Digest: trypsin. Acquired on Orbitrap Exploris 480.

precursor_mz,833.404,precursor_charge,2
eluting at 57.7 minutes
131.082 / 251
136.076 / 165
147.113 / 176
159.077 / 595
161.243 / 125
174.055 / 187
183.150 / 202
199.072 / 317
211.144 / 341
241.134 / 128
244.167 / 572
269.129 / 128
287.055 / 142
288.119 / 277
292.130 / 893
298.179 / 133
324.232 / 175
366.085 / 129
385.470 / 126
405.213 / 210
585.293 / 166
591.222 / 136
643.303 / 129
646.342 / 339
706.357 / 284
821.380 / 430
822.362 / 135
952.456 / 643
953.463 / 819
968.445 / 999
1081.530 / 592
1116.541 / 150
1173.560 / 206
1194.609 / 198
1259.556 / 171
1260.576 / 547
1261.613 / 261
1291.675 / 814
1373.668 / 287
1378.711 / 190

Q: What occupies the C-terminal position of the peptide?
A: It is lysine (K).

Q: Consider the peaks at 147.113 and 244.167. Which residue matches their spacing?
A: With a residue mass of 97.053, proline (P) matches the gap of 97.054.

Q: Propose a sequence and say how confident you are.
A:
#1 SAESPLLFDGNYQPK | confident, 99%

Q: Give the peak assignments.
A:
mz,ion
968.445,y8+
292.130,int(YQ)
1291.675,y11+
159.077,b2+
1081.530,y9+
244.167,y2+
821.380,y7+
211.144,int(PL)
646.342,y11++
706.357,y6+
288.119,b3+
131.082,a2+
183.150,int(PL-CO)
1194.609,y10+
1378.711,y12+
147.113,y1+
585.293,b6+
136.076,Y immonium
298.179,int(SPL)